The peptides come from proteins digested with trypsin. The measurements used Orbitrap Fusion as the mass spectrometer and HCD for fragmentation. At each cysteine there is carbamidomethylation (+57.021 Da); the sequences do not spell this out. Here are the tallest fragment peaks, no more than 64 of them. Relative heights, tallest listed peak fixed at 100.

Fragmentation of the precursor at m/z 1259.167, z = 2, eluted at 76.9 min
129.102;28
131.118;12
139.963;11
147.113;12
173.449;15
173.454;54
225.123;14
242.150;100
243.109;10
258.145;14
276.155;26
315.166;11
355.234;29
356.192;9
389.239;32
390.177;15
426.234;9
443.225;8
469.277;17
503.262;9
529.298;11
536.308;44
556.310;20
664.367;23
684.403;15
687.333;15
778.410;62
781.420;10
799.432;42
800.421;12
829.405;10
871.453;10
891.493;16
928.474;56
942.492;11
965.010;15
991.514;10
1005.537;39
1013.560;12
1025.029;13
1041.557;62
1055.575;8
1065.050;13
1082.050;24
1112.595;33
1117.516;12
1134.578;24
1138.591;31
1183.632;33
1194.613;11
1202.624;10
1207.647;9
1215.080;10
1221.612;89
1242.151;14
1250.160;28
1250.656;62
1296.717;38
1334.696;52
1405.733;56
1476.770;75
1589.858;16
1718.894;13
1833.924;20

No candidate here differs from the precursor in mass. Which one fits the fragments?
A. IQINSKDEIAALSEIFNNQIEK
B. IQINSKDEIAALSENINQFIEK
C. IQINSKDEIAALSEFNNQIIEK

Candidate B. Totals of matched b and y ions: 28 for A, 33 for B and 28 for C.

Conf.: secure, 99%
Fragment matches: 147.11: y(1), 276.16: y(2), 389.24: y(3), 536.31: y(4), 664.37: y(5), 778.41: y(6), 891.49: y(7), 1005.54: y(8), 1134.58: y(9), 1221.61: y(10), 1334.70: y(11), 1405.73: y(12), 1476.77: y(13), 1589.86: y(14), 1718.89: y(15), 1833.92: y(16), 1025.03: y(18)(2+), 1082.05: y(19)(2+), 1138.59: y(20)(2+), 1202.62: y(21)(2+), 242.15: b(2), 355.23: b(3), 469.28: b(4), 556.31: b(5), 684.40: b(6), 799.43: b(7), 928.47: b(8), 1041.56: b(9), 1112.60: b(10), 1183.63: b(11), 1296.72: b(12), 991.51: b(18)(2+), 1065.05: b(19)(2+), 129.10: y(1)-18, 258.15: y(2)-18, 225.12: b(2)-17, 781.42: b(7)-18, 1013.56: a(9), 1250.16: parent-18(2+), 1250.66: parent-17(2+), 243.11: NQ internal, 315.17: INS internal, 356.19: QIN internal, 390.18: NQF internal, 443.23: QINS internal, 503.26: INQF internal